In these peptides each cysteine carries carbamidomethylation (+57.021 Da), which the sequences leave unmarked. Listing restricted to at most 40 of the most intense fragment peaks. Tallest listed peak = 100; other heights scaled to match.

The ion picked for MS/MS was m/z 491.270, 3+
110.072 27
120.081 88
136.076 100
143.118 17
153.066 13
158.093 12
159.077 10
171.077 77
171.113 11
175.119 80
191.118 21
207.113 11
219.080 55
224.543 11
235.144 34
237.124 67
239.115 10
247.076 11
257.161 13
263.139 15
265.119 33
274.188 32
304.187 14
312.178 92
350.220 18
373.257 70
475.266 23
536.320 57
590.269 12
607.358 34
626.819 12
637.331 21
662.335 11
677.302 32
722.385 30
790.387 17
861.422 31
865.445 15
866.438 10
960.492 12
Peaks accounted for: [(175.119, "y1"), (274.188, "y2"), (373.257, "y3"), (536.320, "y4"), (607.358, "y5"), (722.385, "y6"), (350.220, "b3"), (637.331, "b6"), (865.445, "b8"), (158.093, "y1-NH3"), (257.161, "y2-NH3"), (143.118, "int(GL-CO)"), (171.113, "int(GL)"), (235.144, "int(YV-CO)"), (239.115, "int(HT)"), (263.139, "int(YV)"), (110.072, "immonium H"), (136.076, "immonium Y")]
Proposed peptide: VLHTEGLDAYVVR (very high, 99%)
Mods: none; Elemental formula: C66H106N18O20; Calculated mass: 1470.7831 Da; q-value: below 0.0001; Protein: CTP synthase (pyrG, A0ABY6I309); Position in protein: 251-263; Protein's organism: Streptomyces peucetius; Measured neutral mass: 1470.788 Da; Order taken from the database: V1-H3, T4-G6
Probably co-isolated: DMTYVALSYDHR (3+, m/z 490.90): b2 247.076, y2 312.178, y4 590.269, y5 677.302, y6 790.387, y7 861.422, y8 960.492

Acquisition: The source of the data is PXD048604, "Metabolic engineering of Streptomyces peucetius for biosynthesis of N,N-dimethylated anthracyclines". The biological source of the sample is Streptomyces peucetius subsp. caesius. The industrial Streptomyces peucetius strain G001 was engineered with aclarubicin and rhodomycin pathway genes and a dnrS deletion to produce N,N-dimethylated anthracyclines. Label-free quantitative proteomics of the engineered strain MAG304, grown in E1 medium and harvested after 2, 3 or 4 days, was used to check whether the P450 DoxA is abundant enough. The peptides result from digestion with trypsin. Instrument: Q Exactive HF, HCD.